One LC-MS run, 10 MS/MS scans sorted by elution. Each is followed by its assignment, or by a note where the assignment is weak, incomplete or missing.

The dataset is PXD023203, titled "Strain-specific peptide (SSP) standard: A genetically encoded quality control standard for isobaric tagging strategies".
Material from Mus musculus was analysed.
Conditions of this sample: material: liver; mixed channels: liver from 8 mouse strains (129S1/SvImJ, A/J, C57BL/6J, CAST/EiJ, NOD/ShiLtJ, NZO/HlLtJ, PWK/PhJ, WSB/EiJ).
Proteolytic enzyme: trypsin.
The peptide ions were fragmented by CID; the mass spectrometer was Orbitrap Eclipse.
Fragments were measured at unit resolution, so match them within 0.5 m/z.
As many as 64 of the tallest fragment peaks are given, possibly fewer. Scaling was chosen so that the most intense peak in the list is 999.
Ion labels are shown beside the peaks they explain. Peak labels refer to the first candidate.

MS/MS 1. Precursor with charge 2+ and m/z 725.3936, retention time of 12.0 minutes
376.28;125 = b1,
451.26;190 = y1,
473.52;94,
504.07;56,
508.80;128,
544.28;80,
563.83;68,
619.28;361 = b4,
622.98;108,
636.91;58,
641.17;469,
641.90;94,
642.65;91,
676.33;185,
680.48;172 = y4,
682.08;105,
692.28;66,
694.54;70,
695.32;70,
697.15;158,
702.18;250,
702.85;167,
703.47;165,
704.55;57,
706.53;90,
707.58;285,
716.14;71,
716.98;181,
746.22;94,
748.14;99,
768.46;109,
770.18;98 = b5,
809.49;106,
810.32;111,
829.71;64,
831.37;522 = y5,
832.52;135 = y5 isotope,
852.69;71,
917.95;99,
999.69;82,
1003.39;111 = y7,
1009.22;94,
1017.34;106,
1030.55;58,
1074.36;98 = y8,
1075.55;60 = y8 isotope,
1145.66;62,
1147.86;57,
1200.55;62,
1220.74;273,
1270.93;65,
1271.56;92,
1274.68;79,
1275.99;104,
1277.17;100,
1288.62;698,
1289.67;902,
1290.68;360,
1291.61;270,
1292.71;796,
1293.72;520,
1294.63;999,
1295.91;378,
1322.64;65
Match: [+304.2071]-AAGDETGAK[+304.2071] with a sodium ion in place of a proton (+21.982 Da); the site is not settled - 40%

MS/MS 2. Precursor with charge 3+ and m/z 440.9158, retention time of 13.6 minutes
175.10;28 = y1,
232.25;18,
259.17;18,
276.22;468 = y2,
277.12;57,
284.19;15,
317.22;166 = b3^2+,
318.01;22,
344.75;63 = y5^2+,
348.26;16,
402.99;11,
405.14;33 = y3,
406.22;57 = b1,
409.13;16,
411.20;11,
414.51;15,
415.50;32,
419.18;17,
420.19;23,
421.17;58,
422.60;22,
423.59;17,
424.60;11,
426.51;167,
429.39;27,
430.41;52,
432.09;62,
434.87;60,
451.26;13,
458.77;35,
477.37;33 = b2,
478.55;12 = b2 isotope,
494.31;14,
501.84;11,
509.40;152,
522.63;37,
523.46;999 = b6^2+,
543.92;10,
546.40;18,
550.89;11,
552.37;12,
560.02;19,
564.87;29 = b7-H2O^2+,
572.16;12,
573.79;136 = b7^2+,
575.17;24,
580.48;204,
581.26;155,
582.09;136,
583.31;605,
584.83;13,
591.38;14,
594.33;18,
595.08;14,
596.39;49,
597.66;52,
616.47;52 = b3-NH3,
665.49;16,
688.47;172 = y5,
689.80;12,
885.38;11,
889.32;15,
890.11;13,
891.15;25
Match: [+304.2071]-TARPWETR - 99%
Intensity explained: 48% | Backbone bonds with an ion: 6 of 7

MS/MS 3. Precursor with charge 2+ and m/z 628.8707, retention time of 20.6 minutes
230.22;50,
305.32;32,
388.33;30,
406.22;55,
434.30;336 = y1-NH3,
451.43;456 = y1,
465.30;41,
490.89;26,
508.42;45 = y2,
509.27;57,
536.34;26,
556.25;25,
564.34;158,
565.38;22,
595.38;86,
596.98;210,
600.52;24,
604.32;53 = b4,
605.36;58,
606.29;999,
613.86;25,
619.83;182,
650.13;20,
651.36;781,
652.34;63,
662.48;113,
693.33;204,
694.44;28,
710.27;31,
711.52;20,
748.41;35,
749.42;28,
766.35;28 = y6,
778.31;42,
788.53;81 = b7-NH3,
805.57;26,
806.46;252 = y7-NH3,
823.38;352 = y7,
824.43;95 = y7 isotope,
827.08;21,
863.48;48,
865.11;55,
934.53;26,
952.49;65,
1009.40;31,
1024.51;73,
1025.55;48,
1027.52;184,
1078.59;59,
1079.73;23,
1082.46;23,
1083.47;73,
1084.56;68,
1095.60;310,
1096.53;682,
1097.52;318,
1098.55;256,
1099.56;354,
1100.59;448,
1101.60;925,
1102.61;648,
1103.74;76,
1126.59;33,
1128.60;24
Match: [+304.2071]-QGGGSGGK[+304.2071] as its M+1 isotope - 45% / [+304.2071]-Q[+0.9840]GGGSGGK[+304.2071] - 10%
Either deamidation, or the instrument picked a heavier isotope.

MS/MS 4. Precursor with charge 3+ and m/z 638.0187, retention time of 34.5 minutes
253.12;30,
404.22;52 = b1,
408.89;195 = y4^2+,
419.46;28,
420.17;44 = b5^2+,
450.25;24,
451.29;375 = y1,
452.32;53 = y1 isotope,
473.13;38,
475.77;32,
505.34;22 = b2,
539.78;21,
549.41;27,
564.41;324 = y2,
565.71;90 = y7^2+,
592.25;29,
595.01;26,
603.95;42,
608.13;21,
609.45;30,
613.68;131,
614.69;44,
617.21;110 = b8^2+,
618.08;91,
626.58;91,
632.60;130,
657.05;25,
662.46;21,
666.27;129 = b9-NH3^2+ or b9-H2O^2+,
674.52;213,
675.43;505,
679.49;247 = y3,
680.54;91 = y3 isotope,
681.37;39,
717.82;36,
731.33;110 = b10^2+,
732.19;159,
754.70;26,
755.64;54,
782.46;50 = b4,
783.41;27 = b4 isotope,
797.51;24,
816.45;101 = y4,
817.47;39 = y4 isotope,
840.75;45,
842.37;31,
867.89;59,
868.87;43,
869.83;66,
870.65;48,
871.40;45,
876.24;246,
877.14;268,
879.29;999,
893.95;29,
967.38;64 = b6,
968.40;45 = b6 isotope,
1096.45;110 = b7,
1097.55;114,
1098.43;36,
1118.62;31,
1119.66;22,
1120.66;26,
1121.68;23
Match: [+304.2071]-VTYNGQEHDIK[+304.2071] - 99%
Intensity explained: 36% | Backbone bonds with an ion: 9 of 10

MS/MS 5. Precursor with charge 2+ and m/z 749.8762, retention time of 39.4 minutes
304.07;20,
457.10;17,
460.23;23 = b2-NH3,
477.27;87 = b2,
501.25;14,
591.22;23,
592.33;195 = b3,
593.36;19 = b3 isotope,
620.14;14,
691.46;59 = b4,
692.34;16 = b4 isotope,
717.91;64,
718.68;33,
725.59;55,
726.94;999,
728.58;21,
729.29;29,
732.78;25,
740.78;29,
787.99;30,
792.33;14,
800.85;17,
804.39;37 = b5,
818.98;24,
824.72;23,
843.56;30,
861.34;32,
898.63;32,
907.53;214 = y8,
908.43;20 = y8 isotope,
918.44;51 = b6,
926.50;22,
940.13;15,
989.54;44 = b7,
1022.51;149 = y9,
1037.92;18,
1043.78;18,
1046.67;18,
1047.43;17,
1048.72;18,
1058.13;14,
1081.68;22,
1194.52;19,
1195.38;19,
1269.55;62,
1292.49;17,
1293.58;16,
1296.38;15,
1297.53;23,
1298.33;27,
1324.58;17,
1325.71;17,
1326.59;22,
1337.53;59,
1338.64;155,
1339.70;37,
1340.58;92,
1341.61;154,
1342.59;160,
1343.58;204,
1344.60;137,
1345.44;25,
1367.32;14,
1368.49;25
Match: [+304.2071]-GDDVINAS[+27.9949]GYR - 85%
Intensity explained: 23% | Backbone bonds with an ion: 6 of 10

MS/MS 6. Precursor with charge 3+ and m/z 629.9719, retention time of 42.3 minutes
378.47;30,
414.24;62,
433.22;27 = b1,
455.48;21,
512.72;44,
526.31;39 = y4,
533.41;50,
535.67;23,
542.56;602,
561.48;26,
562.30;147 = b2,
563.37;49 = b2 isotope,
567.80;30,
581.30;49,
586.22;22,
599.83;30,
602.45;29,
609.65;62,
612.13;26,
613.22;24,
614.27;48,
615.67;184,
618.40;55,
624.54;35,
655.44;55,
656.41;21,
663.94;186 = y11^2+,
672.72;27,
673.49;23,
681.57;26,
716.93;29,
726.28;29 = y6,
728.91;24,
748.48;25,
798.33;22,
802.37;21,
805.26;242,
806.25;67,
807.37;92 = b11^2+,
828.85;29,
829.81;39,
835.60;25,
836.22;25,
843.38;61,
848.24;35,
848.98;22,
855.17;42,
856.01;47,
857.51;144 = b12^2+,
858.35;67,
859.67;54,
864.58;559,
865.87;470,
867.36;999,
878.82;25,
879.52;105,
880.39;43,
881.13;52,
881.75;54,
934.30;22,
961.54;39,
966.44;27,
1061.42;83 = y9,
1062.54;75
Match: [+304.2071]-QEQDTYALSSYTR and a sodium ion in place of a proton (+21.982 Da), position not fixed by the fragments - 40%

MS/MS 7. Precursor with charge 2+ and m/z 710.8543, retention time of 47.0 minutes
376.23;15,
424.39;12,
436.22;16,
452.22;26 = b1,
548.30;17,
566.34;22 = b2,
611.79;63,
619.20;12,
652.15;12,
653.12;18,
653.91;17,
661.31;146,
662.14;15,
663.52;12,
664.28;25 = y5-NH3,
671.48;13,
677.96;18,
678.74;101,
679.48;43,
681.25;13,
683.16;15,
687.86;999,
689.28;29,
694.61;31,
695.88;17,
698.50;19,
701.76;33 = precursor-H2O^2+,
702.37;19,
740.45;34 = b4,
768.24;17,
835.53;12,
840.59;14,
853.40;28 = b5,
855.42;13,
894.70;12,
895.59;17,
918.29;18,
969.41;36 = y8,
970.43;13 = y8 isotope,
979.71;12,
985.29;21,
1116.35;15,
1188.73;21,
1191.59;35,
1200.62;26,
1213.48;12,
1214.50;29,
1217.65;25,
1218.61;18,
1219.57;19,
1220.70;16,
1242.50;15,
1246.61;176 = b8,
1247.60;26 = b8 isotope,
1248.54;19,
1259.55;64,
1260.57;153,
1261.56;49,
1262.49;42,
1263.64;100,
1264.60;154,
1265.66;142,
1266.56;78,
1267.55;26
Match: [+304.2071]-FNSSIS[+27.9949]YDR - 40%

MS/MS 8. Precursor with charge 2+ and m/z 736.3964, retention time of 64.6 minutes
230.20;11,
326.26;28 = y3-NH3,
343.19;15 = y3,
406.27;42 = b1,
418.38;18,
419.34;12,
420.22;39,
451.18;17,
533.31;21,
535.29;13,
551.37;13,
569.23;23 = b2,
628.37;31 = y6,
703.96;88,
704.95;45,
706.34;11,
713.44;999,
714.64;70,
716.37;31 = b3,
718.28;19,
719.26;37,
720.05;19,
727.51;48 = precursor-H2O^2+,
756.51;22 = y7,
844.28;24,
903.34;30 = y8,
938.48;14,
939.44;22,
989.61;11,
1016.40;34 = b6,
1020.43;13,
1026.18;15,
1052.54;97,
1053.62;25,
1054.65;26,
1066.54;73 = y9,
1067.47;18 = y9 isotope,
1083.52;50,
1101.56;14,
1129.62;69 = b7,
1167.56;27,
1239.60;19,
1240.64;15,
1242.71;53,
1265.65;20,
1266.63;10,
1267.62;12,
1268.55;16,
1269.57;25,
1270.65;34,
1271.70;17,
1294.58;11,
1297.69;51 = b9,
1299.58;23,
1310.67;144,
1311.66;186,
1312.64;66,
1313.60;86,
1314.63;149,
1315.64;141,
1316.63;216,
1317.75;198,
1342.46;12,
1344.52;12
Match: [+304.2071]-TYFQGS[+27.9949]LPAR - 40%

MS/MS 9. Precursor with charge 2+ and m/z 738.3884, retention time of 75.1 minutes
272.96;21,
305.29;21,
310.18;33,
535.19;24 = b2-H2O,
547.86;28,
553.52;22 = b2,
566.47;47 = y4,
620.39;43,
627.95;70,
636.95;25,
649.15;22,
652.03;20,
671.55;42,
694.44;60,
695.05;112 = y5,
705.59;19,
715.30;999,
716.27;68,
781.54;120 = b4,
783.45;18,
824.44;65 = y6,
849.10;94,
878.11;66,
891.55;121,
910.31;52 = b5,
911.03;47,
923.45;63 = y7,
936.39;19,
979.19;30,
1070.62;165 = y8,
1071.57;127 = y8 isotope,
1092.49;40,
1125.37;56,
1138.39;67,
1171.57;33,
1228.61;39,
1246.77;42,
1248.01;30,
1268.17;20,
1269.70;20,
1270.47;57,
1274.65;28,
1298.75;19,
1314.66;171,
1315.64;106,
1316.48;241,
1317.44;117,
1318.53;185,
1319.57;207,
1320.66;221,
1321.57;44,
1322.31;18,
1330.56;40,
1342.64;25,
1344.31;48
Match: [+304.2071]-TFVEES[+27.9949]IYR - 35%

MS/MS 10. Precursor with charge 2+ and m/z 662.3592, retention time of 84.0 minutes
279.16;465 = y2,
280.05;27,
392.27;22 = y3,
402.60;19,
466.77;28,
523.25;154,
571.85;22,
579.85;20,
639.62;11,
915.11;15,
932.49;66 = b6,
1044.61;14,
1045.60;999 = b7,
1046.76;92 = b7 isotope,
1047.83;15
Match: [+304.2071]-ALEDAQIPY - 85%
Intensity explained: 84% | Backbone bonds with an ion: 2 of 8